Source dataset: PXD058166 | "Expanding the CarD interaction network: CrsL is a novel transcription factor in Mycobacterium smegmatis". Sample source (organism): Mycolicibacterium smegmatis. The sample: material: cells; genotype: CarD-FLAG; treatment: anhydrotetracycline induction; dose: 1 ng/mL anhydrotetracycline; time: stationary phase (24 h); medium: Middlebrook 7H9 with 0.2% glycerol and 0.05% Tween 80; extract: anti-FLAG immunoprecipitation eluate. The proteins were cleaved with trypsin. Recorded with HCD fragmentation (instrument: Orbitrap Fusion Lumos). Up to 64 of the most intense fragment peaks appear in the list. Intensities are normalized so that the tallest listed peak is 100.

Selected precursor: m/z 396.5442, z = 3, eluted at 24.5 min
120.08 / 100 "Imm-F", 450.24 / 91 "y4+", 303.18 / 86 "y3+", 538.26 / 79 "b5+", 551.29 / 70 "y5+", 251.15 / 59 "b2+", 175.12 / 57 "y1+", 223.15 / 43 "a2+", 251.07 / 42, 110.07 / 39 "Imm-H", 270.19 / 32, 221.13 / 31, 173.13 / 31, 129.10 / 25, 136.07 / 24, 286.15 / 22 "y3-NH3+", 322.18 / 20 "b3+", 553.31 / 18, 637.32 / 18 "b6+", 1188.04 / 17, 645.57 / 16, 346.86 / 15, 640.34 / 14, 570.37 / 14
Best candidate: HLATDVTFGAR
Certainty: 99%
Close rivals: n/a
Modifications: none | Calculated mass: 1186.6095 Da | Precursor mass error: +1.1 ppm | Intensity explained: 71% | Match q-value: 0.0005 | Source protein: Retinol dehydrogenase 13 (MSMEG_5430, A0R3D1) | Residues: 222-232 | Order not fixed by the main ion series: H1-L2, T4-D5, G9-A10